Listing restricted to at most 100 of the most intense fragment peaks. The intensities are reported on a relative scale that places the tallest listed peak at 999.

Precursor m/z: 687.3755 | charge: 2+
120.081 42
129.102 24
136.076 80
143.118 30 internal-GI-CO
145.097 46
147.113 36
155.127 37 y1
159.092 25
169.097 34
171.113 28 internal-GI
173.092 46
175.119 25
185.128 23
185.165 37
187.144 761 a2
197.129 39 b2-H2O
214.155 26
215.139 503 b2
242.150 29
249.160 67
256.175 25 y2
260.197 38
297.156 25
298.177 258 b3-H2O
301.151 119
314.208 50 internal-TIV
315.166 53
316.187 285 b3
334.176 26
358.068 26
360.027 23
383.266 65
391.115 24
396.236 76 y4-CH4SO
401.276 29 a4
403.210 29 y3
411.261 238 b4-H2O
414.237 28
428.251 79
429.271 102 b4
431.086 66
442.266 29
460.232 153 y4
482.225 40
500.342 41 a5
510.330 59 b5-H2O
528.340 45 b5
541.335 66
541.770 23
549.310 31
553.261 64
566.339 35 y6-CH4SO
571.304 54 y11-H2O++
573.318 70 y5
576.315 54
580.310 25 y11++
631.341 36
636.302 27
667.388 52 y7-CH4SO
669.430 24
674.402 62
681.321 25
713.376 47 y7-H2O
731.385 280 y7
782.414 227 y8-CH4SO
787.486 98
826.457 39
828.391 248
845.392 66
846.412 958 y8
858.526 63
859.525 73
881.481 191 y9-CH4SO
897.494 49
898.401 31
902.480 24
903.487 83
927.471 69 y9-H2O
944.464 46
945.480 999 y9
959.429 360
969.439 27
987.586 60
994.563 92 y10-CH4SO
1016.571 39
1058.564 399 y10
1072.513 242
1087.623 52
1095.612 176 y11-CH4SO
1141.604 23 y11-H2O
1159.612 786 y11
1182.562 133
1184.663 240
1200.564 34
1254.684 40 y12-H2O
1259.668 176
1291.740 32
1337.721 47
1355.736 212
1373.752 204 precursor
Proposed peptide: TLTIVDTGIGM(+15.99)TK(+8.01) - 50%; or TLTLVDTGIGM(+15.99)TK(+8.01) - 50%
Observed mass: 1372.736 Da

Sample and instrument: The biological source of the sample is Homo sapiens. The sample: strain: Jurkat T cells with heavy-labelled Raji B cells; material: PD-1-OST affinity-purified complexes from cell lysate; extract: Strep-Tactin affinity purification. The protein sample was treated with trypsin for digestion. MS used: Orbitrap Fusion Lumos. Fragment peaks have been charge-reduced to 1+ wherever their charge could be determined.